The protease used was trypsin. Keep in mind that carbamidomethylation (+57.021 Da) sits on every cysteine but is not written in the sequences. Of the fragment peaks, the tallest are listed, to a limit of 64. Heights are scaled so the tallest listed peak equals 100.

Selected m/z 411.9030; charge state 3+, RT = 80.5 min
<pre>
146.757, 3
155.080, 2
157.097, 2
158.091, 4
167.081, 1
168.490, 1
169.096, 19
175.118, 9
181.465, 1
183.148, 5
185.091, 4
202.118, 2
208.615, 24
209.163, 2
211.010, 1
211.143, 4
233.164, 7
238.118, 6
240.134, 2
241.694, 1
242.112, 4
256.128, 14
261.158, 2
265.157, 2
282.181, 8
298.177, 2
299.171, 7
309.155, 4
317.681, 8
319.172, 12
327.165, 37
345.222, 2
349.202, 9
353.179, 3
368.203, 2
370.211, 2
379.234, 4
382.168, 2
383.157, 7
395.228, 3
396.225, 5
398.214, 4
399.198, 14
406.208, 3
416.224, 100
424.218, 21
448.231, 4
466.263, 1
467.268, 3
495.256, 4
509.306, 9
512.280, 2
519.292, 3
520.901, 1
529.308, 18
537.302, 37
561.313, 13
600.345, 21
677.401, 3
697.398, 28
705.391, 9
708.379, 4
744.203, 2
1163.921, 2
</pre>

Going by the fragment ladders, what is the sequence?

The neutral mass of the precursor (m/z 411.9030, 3+) is 1232.687 Da.

From the C-terminus, the y series, with water plus one proton (19.018) as its origin:
y1 175.118: +156.100 = R
y3 319.172: +144.054 = possibly G + S
y4 416.224: +97.052 = P
y5 529.308: +113.084 = L/I
y6 600.345: +71.037 = A
y7 697.398: +97.053 = P
Step from the final y ion to the whole peptide (MH+): 536.30 = an unassigned stretch

We read the b series from the N-terminus, starting from a proton (1.007):
b2 185.091: +184.084 = possibly P + S
b3 256.128: +71.037 = A
b4 327.165: +71.037 = A
b5 424.218: +97.053 = P
b6 537.302: +113.084 = L/I
b8 705.391: +168.089 = possibly A + P

Result: {184.084}AAPLPALP{144.054}R, incomplete where a mass is shown. L stands for leucine or isoleucine, which have the same mass.

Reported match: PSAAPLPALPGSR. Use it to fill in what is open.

184.084: PS, 184.085 by calculation
144.054: GS, 144.053 by calculation
Its calculated mass is 1232.688 Da, and the precursor gives 1232.687.

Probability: 99%
Ion assignments:
* 175.118 = y1+ +R
* 319.172 = y3+ +GS
* 416.224 = y4+ +P
* 208.615 = y4++
* 529.308 = y5+ +L
* 265.157 = y5++
* 600.345 = y6+ +A
* 697.398 = y7+ +P
* 349.202 = y7++
* 185.091 = b2+ +PS
* 256.128 = b3+ +A
* 327.165 = b4+ +A
* 424.218 = b5+ +P
* 537.302 = b6+ +L
* 705.391 = b8+ +PA
* 158.091 = y1-NH3+
* 398.214 = y4-H2O+
* 399.198 = y4-NH3+
* 512.280 = y5-NH3+
* 167.081 = b2-H2O+
* 238.118 = b3-H2O+
* 309.155 = b4-H2O+
* 406.208 = b5-H2O+
* 519.292 = b6-H2O+
* 157.097 = a2+
* 299.171 = a4+
* 396.225 = a5+
* 509.306 = a6+
* 677.401 = a8+
* 155.080 = PG internal
* 169.096 = AP internal
* 183.148 = PL-CO internal
* 211.143 = PL internal
* 240.134 = AAP internal
* 242.112 = PGS internal
* 282.181 = APL internal
* 379.234 = APLP internal